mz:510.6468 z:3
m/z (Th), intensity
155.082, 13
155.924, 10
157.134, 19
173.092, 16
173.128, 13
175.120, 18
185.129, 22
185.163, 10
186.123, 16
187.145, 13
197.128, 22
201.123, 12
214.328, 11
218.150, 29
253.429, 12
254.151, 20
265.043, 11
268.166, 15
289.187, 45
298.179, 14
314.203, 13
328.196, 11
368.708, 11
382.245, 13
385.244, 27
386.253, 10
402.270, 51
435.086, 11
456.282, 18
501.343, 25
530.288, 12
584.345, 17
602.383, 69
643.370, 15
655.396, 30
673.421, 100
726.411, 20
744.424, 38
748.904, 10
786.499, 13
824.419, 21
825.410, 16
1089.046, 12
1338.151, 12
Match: GKTTLTAAIATVLAAK
Est. probability: 0.99
Not ruled out: -
PTMs: none | Molecular formula: C68H124N18O21 | Calculated mass: 1528.9188 Da | Explained intensity: 61% | Bond coverage: 8 of 15 | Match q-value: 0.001 | Protein: Elongation factor Tu (tuf1, Q1LI13) | Location: 24-39 | Protein's organism: Cupriavidus metallidurans | Neutral mass: 1528.919 Da | Residues whose order the peaks leave open: G1-K2, T3-A8, A15-K16
Explained peaks:
- y7, 673.421
- y6, 602.383
- y4, 402.270
- y3, 289.187
- b8, 744.424
- y2, 218.150
- y4-NH3, 385.244
- y5, 501.343
- internal AI, 185.129
- b8-H2O, 726.411
- internal AI-CO, 157.134
- y10-NH3(2+), 456.282
- b6-H2O, 584.345
- internal TA, 173.092
- b2, 186.123
- internal TA-H2O, 155.082
- y8, 786.499
- y2-NH3, 201.123
- b7-H2O(2+), 328.196

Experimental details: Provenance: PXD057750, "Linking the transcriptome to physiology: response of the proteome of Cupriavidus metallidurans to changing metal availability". Biological source: Cupriavidus metallidurans CH34. The sample: medium: Tris-buffered mineral salt medium with sodium gluconate. Digestion: trypsin. MS instrument: Orbitrap Exploris 480 | fragmentation: HCD.